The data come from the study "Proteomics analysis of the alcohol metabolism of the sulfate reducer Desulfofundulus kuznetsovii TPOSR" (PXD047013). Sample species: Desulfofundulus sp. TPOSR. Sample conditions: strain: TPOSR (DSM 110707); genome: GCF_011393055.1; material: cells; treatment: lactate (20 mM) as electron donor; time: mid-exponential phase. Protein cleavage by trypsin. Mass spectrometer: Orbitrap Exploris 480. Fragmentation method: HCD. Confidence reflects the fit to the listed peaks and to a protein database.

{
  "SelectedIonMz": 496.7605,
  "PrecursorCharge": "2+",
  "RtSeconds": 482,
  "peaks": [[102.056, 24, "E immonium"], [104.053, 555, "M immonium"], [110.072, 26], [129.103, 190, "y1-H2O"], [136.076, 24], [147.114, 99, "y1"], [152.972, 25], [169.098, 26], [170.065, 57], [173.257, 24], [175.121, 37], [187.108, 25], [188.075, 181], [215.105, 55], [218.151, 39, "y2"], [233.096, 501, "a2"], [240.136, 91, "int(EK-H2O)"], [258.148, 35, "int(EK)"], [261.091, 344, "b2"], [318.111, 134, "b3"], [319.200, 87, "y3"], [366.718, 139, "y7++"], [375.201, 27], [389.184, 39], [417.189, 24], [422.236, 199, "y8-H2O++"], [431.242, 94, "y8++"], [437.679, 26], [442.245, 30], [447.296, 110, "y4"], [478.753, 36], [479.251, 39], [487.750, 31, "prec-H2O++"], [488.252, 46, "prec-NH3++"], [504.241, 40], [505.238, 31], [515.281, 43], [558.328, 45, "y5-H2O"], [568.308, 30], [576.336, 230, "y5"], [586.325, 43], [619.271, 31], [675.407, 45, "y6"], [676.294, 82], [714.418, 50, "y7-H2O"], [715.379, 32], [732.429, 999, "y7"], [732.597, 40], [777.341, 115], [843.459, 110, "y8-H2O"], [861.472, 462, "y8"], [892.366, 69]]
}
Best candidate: MEGVEKTAK, 99%
Mods: none
Chemical formula: C41H73N11O15S
Theoretical neutral mass: 991.5008 Da
Error: +5.7 ppm
Intensity explained: 79%
Bonds covered: 8 of 8
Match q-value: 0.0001
Residues the ladder does not order: none